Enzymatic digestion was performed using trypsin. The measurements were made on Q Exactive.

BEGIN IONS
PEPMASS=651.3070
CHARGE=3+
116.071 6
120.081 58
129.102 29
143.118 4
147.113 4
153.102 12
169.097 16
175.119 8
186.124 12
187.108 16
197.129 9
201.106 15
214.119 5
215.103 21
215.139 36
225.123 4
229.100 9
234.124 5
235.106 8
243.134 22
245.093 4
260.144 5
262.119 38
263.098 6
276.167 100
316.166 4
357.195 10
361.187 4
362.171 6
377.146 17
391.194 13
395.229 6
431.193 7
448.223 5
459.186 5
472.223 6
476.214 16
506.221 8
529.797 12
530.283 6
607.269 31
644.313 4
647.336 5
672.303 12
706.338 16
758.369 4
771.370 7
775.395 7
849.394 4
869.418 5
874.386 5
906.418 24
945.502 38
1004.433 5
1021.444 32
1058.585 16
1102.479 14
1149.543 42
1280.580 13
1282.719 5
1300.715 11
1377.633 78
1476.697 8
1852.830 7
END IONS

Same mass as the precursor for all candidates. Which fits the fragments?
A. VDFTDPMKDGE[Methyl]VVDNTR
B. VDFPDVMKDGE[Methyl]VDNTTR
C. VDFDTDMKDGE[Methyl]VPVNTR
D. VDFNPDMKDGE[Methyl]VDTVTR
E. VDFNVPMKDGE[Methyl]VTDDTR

Candidate E: VDFNVPMKDGE[Methyl]VTDDTR. b and y ions matched to peaks: 6 for A, 6 for B, 6 for C, 8 for D and 18 for E.

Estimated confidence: 90%
Peak assignments: 175.119 is y1, 276.167 is y2, 391.194 is y3, 506.221 is y4, 607.269 is y5, 706.338 is y6, 849.394 is y7, 906.418 is y8, 1021.444 is y9, 1149.543 is y10, 1280.580 is y11, 1377.633 is y12, 1476.697 is y13, 869.418 is y15^2+, 1852.830 is y16, 215.103 is b2, 362.171 is b3, 476.214 is b4, 459.186 is b4-17, 187.108 is a2, 448.223 is a4, 186.124 is int(NV-28), 197.129 is int(VP), 201.106 is int(PM-28), 214.119 is int(NV), 215.139 is int(E[Methyl]V-28), 225.123 is int(E[Methyl]V-18), 229.100 is int(PM), 234.124 is int(FN-28), 243.134 is int(E[Methyl]V), 260.144 is int(MK), 262.119 is int(FN), 357.195 is int(PMK), 361.187 is int(FNV), 377.146 is int(DFN), 472.223 is int(PMKD), 672.303 is int(PMKDGE[Methyl]), 120.081 is imm. F